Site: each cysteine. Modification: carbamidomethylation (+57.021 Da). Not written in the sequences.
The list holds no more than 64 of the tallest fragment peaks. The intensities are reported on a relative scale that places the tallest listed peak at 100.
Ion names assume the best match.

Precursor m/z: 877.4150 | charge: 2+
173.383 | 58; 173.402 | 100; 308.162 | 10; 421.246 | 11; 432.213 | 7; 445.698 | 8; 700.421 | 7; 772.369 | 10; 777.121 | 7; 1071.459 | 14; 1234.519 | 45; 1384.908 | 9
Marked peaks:
| m/z | ion |
|---|---|
| 1071.459 | y8+ |
| 1234.519 | y9+ +Y |
| 772.369 | y12++ +PLV |
| 308.162 | b3+ +(pyro)-QVP |
| 421.246 | b4+ +L |
Interpretation: (pyro)-QVPLVYDFWGFEDR (confidence 90%)
Mods: cyclisation to pyroglutamate on the N-terminus
Molecular formula: C85H112N18O23
Matched intensity: 31%
Cleavages seen: 5 of 13
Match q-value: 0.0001
Protein match: LigB family dioxygenase (FEAC_29460, A0A0D8FPW6)
Residues: 109-122
Protein's organism: Ferrimicrobium acidiphilum
Order not shown by the fragments: Q1-V2, D7-R14

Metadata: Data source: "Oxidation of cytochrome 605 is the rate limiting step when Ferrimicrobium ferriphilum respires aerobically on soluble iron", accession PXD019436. Organism(s): Ferrimicrobium acidiphilum DSM 19497. The sample: run type: fraction series; strain: DSM 19497; material: cells; fraction: basic reverse phase fraction 02. The proteins were cleaved with trypsin. Recorded with HCD fragmentation (instrument: Orbitrap Fusion).